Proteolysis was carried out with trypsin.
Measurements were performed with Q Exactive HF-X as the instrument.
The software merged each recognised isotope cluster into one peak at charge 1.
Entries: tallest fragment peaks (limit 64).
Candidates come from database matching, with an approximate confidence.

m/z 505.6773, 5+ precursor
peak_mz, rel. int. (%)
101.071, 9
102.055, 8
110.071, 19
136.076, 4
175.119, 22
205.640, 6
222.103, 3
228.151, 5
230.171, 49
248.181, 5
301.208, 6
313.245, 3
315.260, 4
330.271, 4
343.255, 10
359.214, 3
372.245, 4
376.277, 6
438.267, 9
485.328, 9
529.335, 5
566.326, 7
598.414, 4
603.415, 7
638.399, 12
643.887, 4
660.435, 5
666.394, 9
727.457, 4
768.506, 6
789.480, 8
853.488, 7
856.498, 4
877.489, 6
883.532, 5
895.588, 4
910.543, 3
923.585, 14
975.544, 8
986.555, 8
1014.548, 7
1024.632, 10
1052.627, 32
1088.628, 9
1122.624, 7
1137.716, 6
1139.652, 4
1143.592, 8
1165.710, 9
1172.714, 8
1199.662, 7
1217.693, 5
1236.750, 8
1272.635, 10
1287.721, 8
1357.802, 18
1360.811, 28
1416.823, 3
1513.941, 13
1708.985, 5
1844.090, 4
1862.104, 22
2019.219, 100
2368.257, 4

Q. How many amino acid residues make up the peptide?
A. Residues: 16.

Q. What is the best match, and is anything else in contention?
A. [+229.1629]-LWHPNHEELQQDK[+229.1629]VHR (high, 99%)

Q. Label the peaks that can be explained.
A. {"immonium Q": 101.07, "immonium E": 102.06, "immonium H": 110.07, "y1": 175.12, "cleaved tag": 230.17, "a1": 315.26, "b1": 343.26, "b2": 529.34, "a3": 638.40, "b3": 666.39, "y4": 768.51, "b5": 877.49, "y5": 883.53, "a6": 986.56, "b6": 1014.55, "y7-NH3": 1122.62, "y7": 1139.65, "b7": 1143.59, "b8": 1272.64}